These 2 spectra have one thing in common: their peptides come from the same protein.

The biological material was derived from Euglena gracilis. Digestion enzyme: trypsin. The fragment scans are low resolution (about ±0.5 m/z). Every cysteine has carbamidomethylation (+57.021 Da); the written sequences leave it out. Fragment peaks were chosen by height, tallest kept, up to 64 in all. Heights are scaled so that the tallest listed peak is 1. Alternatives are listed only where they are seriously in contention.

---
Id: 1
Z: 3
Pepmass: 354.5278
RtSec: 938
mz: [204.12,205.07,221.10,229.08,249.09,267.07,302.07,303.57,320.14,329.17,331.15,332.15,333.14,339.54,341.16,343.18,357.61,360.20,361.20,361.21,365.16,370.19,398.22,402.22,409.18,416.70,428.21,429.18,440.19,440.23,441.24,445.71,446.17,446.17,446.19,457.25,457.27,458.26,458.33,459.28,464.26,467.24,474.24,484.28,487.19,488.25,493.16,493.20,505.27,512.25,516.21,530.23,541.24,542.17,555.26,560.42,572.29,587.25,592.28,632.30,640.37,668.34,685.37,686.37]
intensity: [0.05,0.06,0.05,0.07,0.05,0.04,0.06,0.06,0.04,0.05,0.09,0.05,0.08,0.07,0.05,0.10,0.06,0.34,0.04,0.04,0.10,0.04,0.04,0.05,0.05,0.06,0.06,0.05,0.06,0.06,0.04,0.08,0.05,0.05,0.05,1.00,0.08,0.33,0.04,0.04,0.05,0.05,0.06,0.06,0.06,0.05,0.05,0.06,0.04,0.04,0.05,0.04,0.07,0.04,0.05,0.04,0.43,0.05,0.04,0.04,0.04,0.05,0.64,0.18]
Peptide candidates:
* GATFLDPKGR - very strong
Interpreted peaks: {"457.25": "y(4)+", "685.37": "y(6)+", "572.29": "y(5)+", "360.20": "y(3)+", "686.37": "y(6)+ 13C", "343.18": "y(6)++ or y(3)-NH3+", "361.20": "y(3)+ 13C"}

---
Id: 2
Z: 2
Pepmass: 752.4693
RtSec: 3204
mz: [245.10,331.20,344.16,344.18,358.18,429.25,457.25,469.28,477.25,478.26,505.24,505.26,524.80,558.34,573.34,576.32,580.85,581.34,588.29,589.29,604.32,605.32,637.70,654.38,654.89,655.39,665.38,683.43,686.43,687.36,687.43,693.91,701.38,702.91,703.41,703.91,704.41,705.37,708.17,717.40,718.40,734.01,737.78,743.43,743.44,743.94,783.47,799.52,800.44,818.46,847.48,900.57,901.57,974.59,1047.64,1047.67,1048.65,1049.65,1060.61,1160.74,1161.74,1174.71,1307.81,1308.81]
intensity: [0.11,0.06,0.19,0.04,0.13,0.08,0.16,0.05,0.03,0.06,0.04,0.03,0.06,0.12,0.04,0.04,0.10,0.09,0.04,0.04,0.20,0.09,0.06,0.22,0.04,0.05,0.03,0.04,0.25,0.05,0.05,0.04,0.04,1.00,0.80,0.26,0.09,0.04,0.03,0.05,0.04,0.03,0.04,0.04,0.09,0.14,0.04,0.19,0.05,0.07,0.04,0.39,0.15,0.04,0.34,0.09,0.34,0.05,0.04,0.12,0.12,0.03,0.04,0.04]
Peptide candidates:
* VPFLFTIKNLLAK - very strong
Interpreted peaks: {"702.91": "y(12)++", "900.57": "y(8)+", "1047.64": "y(9)+", "686.43": "y(6)+", "654.38": "y(11)++", "604.32": "b(5)+", "344.16": "b(3)+", "799.52": "y(7)+", "457.25": "b(4)+", "901.57": "y(8)+ 13C", "1160.74": "y(10)+", "558.34": "y(5)+", "580.85": "y(10)++", "605.32": "b(5)+ 13C", "743.44": "precursor-H2O++", "429.25": "a(4)+", "818.46": "b(7)+", "331.20": "y(3)+", "1060.61": "b(9)+", "705.37": "b(6)+", "576.32": "a(5)+", "1307.81": "y(11)+"}

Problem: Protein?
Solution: Oxygen-evolving enhancer protein 1, chloroplastic (PSBO, P46483).

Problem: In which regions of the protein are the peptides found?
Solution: VPFLFTIKNLLAK (214-226), GATFLDPKGR (243-252).

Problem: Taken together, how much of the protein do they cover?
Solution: 23 of 338 residues, which is 7%.